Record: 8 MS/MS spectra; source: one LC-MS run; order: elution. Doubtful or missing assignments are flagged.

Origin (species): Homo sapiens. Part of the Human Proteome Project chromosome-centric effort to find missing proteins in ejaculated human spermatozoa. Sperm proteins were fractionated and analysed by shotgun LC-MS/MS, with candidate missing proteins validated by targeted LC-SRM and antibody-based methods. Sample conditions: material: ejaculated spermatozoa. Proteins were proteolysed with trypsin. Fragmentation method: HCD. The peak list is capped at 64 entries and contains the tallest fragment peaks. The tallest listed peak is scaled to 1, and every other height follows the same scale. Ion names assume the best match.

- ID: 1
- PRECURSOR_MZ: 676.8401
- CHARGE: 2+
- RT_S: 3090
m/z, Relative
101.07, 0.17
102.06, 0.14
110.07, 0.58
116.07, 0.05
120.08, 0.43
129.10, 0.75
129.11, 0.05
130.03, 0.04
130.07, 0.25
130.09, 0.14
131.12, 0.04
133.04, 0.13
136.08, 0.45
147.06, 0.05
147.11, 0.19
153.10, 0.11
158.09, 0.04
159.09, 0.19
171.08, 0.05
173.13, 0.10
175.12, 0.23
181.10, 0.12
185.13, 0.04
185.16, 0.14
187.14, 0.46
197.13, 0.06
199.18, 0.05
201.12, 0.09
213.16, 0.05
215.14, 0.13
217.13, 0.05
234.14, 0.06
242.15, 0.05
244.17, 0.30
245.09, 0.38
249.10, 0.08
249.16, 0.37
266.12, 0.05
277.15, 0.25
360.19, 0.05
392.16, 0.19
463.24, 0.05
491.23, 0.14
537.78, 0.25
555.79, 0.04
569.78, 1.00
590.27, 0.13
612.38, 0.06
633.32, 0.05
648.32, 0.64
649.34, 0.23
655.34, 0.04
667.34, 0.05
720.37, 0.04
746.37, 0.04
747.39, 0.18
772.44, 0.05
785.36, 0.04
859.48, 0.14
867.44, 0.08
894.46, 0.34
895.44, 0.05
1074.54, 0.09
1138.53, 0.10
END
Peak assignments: y10++ at 569.78, y1-H2O at 129.10, y6 at 648.32, a2 at 187.14, imm. F at 120.08, y8 at 894.46, y10-CH4SO++ at 537.78, int PM[Oxidation]F at 392.16, y1 at 147.11, y7 at 747.39, int PM[Oxidation]FV at 491.23, y1-NH3 at 130.09, imm. E at 102.06, b2 at 215.14, y10-CH4SO at 1074.54, b2-H2O at 197.13, y2 at 234.14
Best hit: TIPM[Oxidation]FVPESTSK
Confidence: very high, 99%
Other candidates: none

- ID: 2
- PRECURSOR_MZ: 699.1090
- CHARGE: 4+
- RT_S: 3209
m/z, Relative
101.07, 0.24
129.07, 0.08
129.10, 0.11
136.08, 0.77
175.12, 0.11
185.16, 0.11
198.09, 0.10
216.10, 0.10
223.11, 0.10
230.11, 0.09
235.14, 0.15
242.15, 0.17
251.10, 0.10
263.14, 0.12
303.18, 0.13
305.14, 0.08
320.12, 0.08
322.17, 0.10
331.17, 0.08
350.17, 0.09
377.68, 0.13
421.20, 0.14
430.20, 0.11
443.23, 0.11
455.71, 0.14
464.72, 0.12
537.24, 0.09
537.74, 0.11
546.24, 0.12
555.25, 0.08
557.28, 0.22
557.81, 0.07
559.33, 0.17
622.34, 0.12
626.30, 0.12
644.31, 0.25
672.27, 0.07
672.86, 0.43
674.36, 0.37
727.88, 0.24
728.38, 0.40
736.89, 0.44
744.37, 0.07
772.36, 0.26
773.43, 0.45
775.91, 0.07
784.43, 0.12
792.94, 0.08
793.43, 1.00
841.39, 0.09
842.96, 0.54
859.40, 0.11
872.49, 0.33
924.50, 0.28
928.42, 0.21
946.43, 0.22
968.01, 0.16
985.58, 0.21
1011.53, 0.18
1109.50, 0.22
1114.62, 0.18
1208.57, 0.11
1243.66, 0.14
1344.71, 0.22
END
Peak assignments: y13++ at 793.43, imm. Y at 136.08, y14++ at 842.96, y6 at 773.43, y12++ at 736.89, y11++ at 672.86, y12-NH3++ at 728.38, y5 at 674.36, y7 at 872.49, y15++ at 924.50, b8 at 772.36, b7 at 644.31, y12-H2O++ at 727.88, imm. Q at 101.07, b6 at 557.28, b11 at 1109.50, y11 at 1344.71, b10 at 946.43, b10-H2O at 928.42, y8 at 985.58, y17++ at 1011.53, y9 at 1114.62, y4 at 559.33, int LQ at 242.15, y16++ at 968.01, int YV-CO at 235.14, y10 at 1243.66, b9-H2O++ at 421.20, y2 at 303.18, b8-H2O++ at 377.68, int YV at 263.14, b10-H2O++ at 464.72, b11-H2O++ at 546.24, b7-H2O at 626.30, y13-H2O++ at 784.43, y10++ at 622.34, b9 at 859.40, b12 at 1208.57, b4 at 443.23, y1 at 175.12, b9++ at 430.20, int SQ at 216.10, int SQ-H2O at 198.09, int SY-CO at 223.11, int SY at 251.10, int TQ at 230.11, int SYV at 350.17, b9-H2O at 841.39, b11++ at 555.25, a8 at 744.37, y9++ at 557.81
Best hit: GRTQGGSQSSYVLQTEELVVN[Deamidated]KQQR
Confidence: high, 95%
Other candidates: none

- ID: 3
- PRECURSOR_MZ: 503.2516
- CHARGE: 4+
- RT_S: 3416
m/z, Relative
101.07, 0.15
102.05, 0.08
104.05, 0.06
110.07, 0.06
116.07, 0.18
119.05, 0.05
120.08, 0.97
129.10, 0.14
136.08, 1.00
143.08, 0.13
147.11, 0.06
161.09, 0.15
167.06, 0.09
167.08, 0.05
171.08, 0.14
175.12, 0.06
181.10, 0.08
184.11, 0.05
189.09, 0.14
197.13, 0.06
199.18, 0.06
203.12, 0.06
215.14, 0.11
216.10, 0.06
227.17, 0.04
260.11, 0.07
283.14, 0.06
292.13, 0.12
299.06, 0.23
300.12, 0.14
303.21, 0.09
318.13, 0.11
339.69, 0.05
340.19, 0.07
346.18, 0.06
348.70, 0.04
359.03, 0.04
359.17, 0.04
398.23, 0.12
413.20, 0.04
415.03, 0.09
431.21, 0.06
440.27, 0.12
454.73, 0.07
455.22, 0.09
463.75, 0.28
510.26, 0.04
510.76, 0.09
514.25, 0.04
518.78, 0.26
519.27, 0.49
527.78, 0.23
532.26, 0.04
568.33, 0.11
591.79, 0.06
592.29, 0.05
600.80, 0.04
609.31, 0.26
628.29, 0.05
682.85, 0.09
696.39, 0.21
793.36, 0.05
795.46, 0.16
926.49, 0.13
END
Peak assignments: imm. Y at 136.08, imm. F at 120.08, y8-NH3++ at 519.27, y7++ at 463.75, y9++ at 609.31, y8++ at 527.78, y5 at 696.39, y6 at 795.46, a2 at 161.09, imm. Q at 101.07, b3-H2O at 300.12, b2-H2O at 171.08, b2 at 189.09, y1-H2O at 129.10, y7 at 926.49, y3 at 440.27, int YQ at 292.13, y6++ at 398.23, int LT at 215.14, y4 at 568.33, b3 at 318.13, y10++ at 682.85, y2 at 303.21, imm. E at 102.05, int QM at 260.11, y5-NH3++ at 340.19, y1 at 147.11, int TN at 216.10, b4 at 431.21, imm. H at 110.07, int LT-H2O at 197.13, imm. M at 104.05, b7 at 793.36, b6-H2O at 628.29, y5++ at 348.70, b4-H2O at 413.20, y9-NH3++ at 600.80, b5 at 532.26, b5-H2O at 514.25, int QMV at 359.17
Best hit: STELTNFYQMVQQHRK
Confidence: very high, 99%
Other candidates: none

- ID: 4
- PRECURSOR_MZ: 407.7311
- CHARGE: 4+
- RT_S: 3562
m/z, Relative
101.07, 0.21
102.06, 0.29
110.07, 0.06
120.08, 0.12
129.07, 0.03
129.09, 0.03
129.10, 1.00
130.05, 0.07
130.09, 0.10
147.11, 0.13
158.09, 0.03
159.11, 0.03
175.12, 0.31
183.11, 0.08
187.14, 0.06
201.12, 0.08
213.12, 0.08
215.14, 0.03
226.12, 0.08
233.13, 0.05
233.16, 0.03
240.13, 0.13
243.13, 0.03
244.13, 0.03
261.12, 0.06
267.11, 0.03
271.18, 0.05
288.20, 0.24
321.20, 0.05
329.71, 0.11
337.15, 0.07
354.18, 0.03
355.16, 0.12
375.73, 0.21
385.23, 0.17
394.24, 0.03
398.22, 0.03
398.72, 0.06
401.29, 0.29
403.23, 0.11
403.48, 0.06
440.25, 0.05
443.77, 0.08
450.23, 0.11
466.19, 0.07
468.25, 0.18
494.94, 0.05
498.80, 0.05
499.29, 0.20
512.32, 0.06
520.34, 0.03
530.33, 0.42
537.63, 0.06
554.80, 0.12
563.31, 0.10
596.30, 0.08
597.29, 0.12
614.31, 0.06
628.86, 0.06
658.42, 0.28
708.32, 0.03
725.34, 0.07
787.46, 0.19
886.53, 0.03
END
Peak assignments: y4 at 530.33, y1 at 175.12, y3 at 401.29, imm. E at 102.06, y5 at 658.42, y2 at 288.20, a1 at 101.07, y8-NH3++ at 499.29, y6 at 787.46, b4-NH3 at 468.25, y6-H2O++ at 385.23, b3-NH3 at 355.16, b5-NH3 at 597.29, y5++ at 329.71, parent-H2O++++ at 403.23, y9-H2O++ at 563.31, y7++ at 443.77, b5-H2O at 596.30, b6-NH3 at 725.34, y10++ at 628.86, y4-H2O at 512.32, parent-NH3++++ at 403.48, b5 at 614.31, y5-NH3++ at 321.20, y8-H2O++ at 498.80, y2-NH3 at 271.18, y6++ at 394.24, y1-NH3 at 158.09, b3-H2O at 354.18, int LE-CO at 215.14, int N[Deamidated]K at 244.13, y7 at 886.53, int LE at 243.13
Best hit: QN[Deamidated]KLEQVEKELLR
Confidence: very high, 98%
Other candidates: none

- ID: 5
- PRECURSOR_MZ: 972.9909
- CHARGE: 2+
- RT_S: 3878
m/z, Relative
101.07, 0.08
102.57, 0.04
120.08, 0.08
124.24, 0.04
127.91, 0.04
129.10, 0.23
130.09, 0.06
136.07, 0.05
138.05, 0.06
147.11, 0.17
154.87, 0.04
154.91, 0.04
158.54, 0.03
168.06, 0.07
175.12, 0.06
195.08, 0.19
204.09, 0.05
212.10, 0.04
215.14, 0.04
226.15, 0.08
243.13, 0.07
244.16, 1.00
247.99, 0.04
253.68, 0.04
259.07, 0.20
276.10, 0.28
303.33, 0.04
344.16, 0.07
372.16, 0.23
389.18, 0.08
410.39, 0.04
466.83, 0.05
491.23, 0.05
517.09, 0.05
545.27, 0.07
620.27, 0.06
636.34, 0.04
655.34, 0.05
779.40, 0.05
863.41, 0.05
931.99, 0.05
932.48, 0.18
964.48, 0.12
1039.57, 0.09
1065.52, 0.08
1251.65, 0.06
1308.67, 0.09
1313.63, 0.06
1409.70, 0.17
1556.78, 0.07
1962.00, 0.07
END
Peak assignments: y2 at 244.16, b2 at 276.10, b3-NH3 at 372.16, y1-H2O at 129.10, b2-NH3 at 259.07, y1 at 147.11, y12 at 1409.70, parent-NH3++ at 964.48, y11 at 1308.67, y8 at 1039.57, a1 at 101.07, b3 at 389.18, y2-H2O at 226.15, imm. F at 120.08, y13 at 1556.78, y1-NH3 at 130.09, b5-NH3 at 620.27, y10 at 1251.65, imm. Y at 136.07, b2-CH4SO at 212.10
Best hit: QM[Oxidation]IFTGPDYIKDYLPK
Confidence: high, 90%
Other candidates: none

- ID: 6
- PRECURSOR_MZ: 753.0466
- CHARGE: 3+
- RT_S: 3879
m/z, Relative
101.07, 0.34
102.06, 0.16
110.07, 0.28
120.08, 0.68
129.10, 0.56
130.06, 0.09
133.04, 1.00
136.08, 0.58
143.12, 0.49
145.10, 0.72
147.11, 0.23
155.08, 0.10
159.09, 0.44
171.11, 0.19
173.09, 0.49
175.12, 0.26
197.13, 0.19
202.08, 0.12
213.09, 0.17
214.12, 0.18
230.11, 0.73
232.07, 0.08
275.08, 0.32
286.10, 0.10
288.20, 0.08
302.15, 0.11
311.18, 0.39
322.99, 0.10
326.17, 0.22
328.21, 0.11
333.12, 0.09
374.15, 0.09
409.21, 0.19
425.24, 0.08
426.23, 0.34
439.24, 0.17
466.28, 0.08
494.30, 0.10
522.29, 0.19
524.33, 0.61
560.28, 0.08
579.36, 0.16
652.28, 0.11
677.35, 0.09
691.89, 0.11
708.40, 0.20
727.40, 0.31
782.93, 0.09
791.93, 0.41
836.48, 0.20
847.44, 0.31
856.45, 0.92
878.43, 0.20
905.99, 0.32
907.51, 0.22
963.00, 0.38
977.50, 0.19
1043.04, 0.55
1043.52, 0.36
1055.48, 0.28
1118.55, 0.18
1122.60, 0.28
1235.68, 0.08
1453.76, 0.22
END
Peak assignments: imm. C(cam) at 133.04, y14++ at 856.45, a2 at 145.10, imm. F at 120.08, imm. Y at 136.08, y1-H2O at 129.10, y17++ at 1043.04, b2 at 173.09, y13++ at 791.93, y16++ at 963.00, y15++ at 905.99, y12++ at 727.40, y14-H2O++ at 847.44, y1 at 147.11, y6 at 836.48, y5 at 708.40, y4 at 579.36, imm. E at 102.06, y11++ at 691.89, b2-H2O at 155.08, y13-H2O++ at 782.93, int C[Carbamidomethyl]NV at 374.15, b3 at 333.12, y3 at 466.28
Best hit: TAC[Carbamidomethyl]NVEEAFINTAKEIYRK
Confidence: very high, 99%
Other candidates: none

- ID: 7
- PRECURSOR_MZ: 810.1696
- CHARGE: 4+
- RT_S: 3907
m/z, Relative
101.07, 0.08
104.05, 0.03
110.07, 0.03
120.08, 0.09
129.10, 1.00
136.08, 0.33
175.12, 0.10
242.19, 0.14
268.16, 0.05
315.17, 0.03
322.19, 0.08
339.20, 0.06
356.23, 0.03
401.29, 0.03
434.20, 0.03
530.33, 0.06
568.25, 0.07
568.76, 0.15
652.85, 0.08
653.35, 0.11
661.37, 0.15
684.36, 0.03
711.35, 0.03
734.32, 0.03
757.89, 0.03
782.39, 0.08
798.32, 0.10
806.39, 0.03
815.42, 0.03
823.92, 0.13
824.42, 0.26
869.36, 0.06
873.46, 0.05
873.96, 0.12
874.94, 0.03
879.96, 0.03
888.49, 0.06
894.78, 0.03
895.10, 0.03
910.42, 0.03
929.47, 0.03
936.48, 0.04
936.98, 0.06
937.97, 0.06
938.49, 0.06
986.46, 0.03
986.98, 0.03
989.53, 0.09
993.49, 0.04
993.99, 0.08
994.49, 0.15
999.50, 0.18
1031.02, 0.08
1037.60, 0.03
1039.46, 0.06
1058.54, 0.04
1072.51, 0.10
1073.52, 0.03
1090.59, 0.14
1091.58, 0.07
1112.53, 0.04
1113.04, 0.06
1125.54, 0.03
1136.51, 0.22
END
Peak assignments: imm. Y at 136.08, y25+++ at 999.50, y5 at 661.37, y17++ M+1 at 994.49, b2 at 242.19, y9 at 1090.59, y1 at 175.12, y8 at 989.53, imm. F at 120.08, y17++ at 993.99, y5-H2O++ at 322.19, imm. Q at 101.07, b3-NH3 at 339.20, y4 at 530.33, y16++ M+1 at 936.98, y7 at 888.49, y16++ at 936.48, b3 at 356.23, imm. H at 110.07, int NSL at 315.17, y3 at 401.29, y14++ at 815.42, imm. M at 104.05, y22+++ at 894.78, y13++ at 757.89
Best hit: LKNSLFEYQKN[Deamidated]NKDSHSLTTNIMEILR
Confidence: low, 45%
Other candidates: LKNSLFEYQKNN[Deamidated]KDSHSLTTNIMEILR (low, 40%); LKNSLFEYQ[Deamidated]KNNKDSHSLTTNIMEILR (very low, 10%)

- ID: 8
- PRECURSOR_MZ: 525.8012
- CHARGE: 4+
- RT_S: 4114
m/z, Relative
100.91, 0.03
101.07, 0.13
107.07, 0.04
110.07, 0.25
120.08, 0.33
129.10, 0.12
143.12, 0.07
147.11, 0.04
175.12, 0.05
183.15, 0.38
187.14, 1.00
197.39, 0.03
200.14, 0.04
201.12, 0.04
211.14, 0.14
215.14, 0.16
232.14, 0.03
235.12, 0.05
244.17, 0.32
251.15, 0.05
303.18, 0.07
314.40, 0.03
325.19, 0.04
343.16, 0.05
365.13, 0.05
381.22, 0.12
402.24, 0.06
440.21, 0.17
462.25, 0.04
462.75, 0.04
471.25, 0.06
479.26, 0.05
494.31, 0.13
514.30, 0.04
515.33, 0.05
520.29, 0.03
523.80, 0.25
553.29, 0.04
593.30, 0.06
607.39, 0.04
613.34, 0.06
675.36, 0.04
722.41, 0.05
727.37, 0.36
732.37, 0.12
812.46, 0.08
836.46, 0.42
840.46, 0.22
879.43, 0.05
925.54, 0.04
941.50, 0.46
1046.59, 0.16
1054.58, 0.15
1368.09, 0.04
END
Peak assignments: a2 at 187.14, b8 at 941.50, y7 at 836.46, int IP-CO at 183.15, y2 at 244.17, imm. H at 110.07, y9++ at 523.80, int PIND at 440.21, y9 at 1046.59, b2 at 215.14, b9 at 1054.58, int IP at 211.14, y4 at 494.31, y1-H2O at 129.10, y3 at 381.22, b8++ at 471.25, int DIIH at 479.26, y6 at 722.41, int IND at 343.16, int IH at 251.15, int HP at 235.12, b8-NH3++ at 462.75, y5 at 607.39, b8-H2O++ at 462.25, int NIP at 325.19, y1 at 147.11
Best hit: TLDDRLLNIPINDIIHPK
Confidence: very high, 99%
Other candidates: none